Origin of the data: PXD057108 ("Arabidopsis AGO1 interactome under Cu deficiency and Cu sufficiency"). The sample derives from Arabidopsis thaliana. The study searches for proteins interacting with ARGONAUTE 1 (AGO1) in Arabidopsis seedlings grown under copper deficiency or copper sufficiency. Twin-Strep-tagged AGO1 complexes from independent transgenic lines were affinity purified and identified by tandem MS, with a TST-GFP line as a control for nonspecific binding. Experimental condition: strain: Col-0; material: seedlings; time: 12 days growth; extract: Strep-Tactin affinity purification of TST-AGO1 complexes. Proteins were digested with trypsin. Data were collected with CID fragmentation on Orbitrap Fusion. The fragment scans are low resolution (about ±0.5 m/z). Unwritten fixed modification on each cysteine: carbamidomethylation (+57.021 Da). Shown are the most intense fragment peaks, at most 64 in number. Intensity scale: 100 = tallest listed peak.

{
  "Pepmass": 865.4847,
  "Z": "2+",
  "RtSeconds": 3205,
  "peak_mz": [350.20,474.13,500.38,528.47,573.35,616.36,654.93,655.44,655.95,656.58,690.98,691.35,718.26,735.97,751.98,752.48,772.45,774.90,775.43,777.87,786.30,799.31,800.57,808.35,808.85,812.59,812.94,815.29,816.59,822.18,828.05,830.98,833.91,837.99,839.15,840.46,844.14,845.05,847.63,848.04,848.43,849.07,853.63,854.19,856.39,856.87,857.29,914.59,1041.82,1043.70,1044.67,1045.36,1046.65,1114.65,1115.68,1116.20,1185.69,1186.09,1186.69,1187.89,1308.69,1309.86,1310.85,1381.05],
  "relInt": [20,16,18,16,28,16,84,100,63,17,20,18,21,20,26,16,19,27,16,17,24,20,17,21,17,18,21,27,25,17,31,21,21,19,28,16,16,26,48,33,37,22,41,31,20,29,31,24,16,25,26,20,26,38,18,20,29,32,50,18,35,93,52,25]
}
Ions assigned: {"1114.65": "y10", "1185.69": "y11", "573.35": "y5", "1044.67": "b10", "1043.70": "y9", "816.59": "b8", "914.59": "y8", "856.39": "p-H2O++", "1115.68": "y10 iso1", "616.36": "b6"}
Proposed sequence: LFNAVAAEDLIVKGNR, probable
Modifications: none
Molecular formula: C77H128N22O23
Theoretical neutral mass: 1728.9523 Da
Precursor mass error: +1.5 ppm
Share of listed intensity explained: 14%
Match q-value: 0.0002
Neutral mass: 1728.955 Da